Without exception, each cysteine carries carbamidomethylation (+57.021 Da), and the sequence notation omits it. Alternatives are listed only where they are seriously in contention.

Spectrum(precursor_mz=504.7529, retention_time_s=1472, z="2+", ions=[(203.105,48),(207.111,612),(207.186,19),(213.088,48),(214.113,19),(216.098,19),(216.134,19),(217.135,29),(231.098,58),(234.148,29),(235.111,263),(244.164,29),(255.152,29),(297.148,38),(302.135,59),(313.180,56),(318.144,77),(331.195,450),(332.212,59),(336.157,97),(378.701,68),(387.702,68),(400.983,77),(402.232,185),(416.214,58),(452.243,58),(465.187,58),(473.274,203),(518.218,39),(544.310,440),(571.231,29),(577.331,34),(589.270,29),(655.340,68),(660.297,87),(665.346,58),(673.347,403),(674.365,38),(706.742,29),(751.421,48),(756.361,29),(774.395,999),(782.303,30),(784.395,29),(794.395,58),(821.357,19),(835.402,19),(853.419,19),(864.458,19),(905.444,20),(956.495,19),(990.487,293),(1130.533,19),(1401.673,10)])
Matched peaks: y2 +SK = 234.148 | y3 +P = 331.195 | y4 +A = 402.232 | y5 +A = 473.274 | y6 +A = 544.310 | y7 +E = 673.347 | y8 +T = 774.395 | y8++ = 387.702 | b2 +SF = 235.111 | b3 +T = 336.157 | y2-H2O = 216.134 | y7-H2O = 655.340 | y8-H2O++ = 378.701 | b3-H2O = 318.144 | b5-H2O = 518.218 | b6-H2O = 589.270 | b7-H2O = 660.297 | a2 = 207.111 | int(TE-H2O) = 213.088 | int(TE) = 231.098 | int(TEA) = 302.135
Proposed sequence: SFTEAAAPSK
Confidence: near certain
Lower-ranked matches: none found
Formula: C44H69N11O16; Mass error: -1.1 ppm; Share of listed intensity explained: 75%

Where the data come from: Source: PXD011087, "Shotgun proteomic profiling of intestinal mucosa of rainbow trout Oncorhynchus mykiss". Source species: Oncorhynchus mykiss. Sample conditions: material: posterior intestinal mucosa; treatment: mock exposure (sterile tryptic soya broth); time: 3 days post exposure; extract: FASP tryptic digest. The enzyme used for digestion was trypsin. Source instrument: TripleTOF 5600.